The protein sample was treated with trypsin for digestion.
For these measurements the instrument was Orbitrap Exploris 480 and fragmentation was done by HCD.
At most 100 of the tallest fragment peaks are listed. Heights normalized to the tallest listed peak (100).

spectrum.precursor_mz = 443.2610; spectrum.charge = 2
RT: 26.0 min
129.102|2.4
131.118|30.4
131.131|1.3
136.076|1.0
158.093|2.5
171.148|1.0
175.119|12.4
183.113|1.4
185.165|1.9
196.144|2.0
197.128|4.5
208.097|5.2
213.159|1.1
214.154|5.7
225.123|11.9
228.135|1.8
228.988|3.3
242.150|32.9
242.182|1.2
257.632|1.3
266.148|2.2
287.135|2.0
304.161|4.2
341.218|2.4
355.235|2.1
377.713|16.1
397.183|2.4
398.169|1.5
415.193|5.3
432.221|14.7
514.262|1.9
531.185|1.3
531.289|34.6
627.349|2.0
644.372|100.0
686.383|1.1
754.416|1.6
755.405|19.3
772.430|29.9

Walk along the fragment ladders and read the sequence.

A precursor at m/z 443.2610 with charge 2+ means a neutral mass of 884.507 Da.

Series: y; read from: C-terminus; start: water plus a proton (19.018):
y1 175.119: +156.101 = R
y2 304.161: +129.042 = E
y3 432.221: +128.060 = Q
y4 531.289: +99.068 = V
y5 644.372: +113.083 = L/I
y6 772.430: +128.058 = Q
From the last y ion to the intact peptide (MH+): 113.08 = L/I

For the b series, read from the N-terminus and start from a proton (1.007):
b2 242.150: +241.143 = possibly L/I + Q
b3 355.235: +113.085 = L/I

The peptide comes out as IQIVQER, calculated mass 884.508 Da. Caveat: nothing in these steps tells L from I.

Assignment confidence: high
Peak labels:
- 158.093: y1-NH3
- 175.119: y1
- 185.165: int IV-CO
- 213.159: int IV
- 214.154: a2
- 225.123: b2-NH3
- 228.135: int VQ
- 242.150: b2
- 257.632: y4-NH3++
- 266.148: y4++
- 287.135: y2-NH3
- 304.161: y2
- 341.218: int QIV
- 355.235: b3
- 377.713: y6-H2O++
- 415.193: y3-NH3
- 432.221: y3
- 514.262: y4-NH3
- 531.289: y4
- 627.349: y5-NH3
- 644.372: y5
- 754.416: y6-H2O
- 755.405: y6-NH3
- 772.430: y6